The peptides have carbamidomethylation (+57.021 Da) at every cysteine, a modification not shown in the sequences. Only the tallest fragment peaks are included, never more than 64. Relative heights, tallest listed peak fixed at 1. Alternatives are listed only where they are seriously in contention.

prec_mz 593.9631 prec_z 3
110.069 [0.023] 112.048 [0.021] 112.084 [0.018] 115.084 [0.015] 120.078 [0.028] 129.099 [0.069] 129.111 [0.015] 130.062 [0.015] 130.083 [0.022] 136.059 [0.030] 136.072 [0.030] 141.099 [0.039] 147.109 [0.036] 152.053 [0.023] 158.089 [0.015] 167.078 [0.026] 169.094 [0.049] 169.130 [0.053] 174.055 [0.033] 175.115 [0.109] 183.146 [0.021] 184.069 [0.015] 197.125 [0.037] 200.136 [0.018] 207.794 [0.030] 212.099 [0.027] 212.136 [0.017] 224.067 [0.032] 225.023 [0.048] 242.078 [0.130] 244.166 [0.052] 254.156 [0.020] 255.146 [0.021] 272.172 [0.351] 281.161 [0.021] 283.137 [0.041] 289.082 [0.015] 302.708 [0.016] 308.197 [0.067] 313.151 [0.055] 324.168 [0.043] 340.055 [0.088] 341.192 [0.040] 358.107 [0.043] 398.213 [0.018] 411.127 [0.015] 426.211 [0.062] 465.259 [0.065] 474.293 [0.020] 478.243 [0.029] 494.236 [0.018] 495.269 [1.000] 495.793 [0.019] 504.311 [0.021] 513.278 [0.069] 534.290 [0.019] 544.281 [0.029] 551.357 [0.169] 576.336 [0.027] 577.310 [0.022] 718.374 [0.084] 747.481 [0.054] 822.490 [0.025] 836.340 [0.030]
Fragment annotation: 534.290 = y6, 718.374 = y8, 836.340 = b8
Likeliest peptide: GGRT[Phospho]AAQNIIPSSTGAAK
Est. probability: 60%
Observed mass: 1778.867 Da

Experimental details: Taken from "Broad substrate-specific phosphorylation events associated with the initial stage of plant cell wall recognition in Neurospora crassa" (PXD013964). Origin (species): Neurospora crassa. Experimental condition: strain: FGSC 2489; genotype: wild type; medium: Vogel's salts, pre-grown on 2% sucrose; treatment: D-xylose; dose: 2 mM; time: 2 minute; extract: IMAC phosphopeptide enrichment. The protein sample was treated with trypsin for digestion. MS instrument: Q Exactive.